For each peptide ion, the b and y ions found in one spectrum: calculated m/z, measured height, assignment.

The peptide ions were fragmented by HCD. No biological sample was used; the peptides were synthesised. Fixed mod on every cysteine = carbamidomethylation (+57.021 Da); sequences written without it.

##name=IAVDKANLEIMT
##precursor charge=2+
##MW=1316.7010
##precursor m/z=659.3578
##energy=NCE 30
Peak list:
954.525 (100) b9
251.106 (70) y2
1067.609 (53) b10
185.128 (43) b2
477.766 (41) b9²⁺
120.066 (18) y1
825.483 (17) b8
712.399 (11) b7
598.356 (8) b6
1133.587 (7) y10
534.308 (6) b10²⁺
284.197 (5) b3
399.224 (5) b4
413.245 (5) b8²⁺
364.190 (4) y3
527.319 (4) b5
1034.519 (4) y9
1204.624 (3) y11
919.492 (2) y8
1198.650 (2) b11
//

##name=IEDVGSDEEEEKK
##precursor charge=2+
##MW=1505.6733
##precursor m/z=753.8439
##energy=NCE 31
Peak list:
1050.459 (100) y9
358.161 (77) b3
1264.554 (49) y11
243.134 (44) b2
697.302 (23) y12²⁺
632.781 (21) y11²⁺
1149.527 (21) y10
993.437 (15) y8
791.378 (12) y6
575.267 (11) y10²⁺
1393.597 (11) y12
533.293 (9) y4
525.733 (8) y9²⁺
906.405 (8) y7
147.113 (7) y1
275.208 (6) y2
404.250 (6) y3
457.229 (6) b4
//

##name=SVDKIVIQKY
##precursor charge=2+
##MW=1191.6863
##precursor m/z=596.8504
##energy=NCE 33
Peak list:
310.176 (100) y2
642.382 (97) b6
543.314 (81) b5
755.466 (58) b7
1006.593 (50) y8
187.108 (44) b2
650.387 (42) y5
763.471 (34) y6
883.525 (31) b8
551.319 (30) y4
182.081 (28) y1
430.230 (26) b4
503.800 (24) y8²⁺
438.235 (23) y3
302.135 (18) b3
891.566 (15) y7
446.287 (7) y7²⁺
553.334 (4) y9²⁺
//

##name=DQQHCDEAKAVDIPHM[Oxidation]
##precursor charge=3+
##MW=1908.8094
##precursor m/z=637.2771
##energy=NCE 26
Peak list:
400.165 (100) y3
628.276 (91) y5
699.291 (74) b12²⁺
592.243 (68) b10²⁺
499.260 (64) y9²⁺
166.053 (63) y1
798.381 (62) y7
769.840 (54) y13²⁺
984.348 (54) b8
727.344 (46) y6
641.778 (42) b11²⁺
913.310 (42) b7
755.833 (41) b13²⁺
244.093 (40) b2
513.249 (34) y4
872.889 (30) b15²⁺
833.869 (28) y14²⁺
701.310 (26) y12²⁺
563.782 (20) y10²⁺
303.112 (18) y2
784.268 (18) b6
804.360 (17) b14²⁺
556.725 (15) b9²⁺
463.742 (12) y8²⁺
621.295 (12) y11²⁺
509.210 (11) b4
372.151 (10) b3
//

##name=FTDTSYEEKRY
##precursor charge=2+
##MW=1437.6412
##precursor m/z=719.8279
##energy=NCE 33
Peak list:
1190.532 (100) y9
974.458 (89) y7
1075.505 (68) y8
887.426 (59) y6
724.362 (52) y5
466.277 (37) y3
646.294 (29) y10²⁺
249.123 (26) b2
595.320 (25) y4
1291.580 (24) y10
538.256 (23) y8²⁺
595.770 (19) y9²⁺
338.182 (13) y2
364.150 (13) b3
487.733 (10) y7²⁺
444.217 (9) y6²⁺
465.198 (3) b4
182.081 (2) y1
//

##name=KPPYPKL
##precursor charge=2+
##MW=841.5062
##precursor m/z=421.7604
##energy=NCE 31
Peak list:
226.155 (100) b2
357.250 (95) y3
714.419 (83) y6
357.713 (53) y6²⁺
617.366 (48) y5
583.324 (33) b5
132.102 (27) y1
486.271 (26) b4
260.197 (23) y2
520.313 (12) y4
323.208 (9) b3
309.186 (6) y5²⁺
//

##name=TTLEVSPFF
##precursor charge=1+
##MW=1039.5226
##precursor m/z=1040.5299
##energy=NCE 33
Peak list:
410.207 (100) y3
445.229 (60) b4
497.239 (47) y4
313.155 (46) y2
203.103 (15) b2
316.187 (15) b3
544.298 (15) b5
631.330 (7) b6
728.383 (3) b7
//

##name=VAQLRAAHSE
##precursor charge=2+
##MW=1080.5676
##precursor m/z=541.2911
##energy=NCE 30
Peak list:
424.248 (100) b8²⁺
467.764 (69) b9²⁺
710.431 (69) b7
235.092 (44) y2
491.757 (44) y9²⁺
847.490 (44) b8
456.238 (38) y8²⁺
372.151 (25) y3
911.469 (25) y8
171.113 (19) b2
783.411 (19) y7
299.171 (12) b3
670.327 (12) y6
982.506 (12) y9
443.188 (6) y4
//

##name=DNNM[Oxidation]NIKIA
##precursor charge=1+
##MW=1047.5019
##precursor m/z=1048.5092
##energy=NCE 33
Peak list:
491.155 (100) b4
718.282 (93) b6
344.120 (85) b3
605.198 (80) b5
331.234 (74) y3
230.077 (73) b2
959.461 (40) b8
933.482 (20) y8
444.318 (18) y4
558.361 (14) y5
846.377 (9) b7
705.396 (7) y6
819.439 (5) y7
203.139 (4) y2
//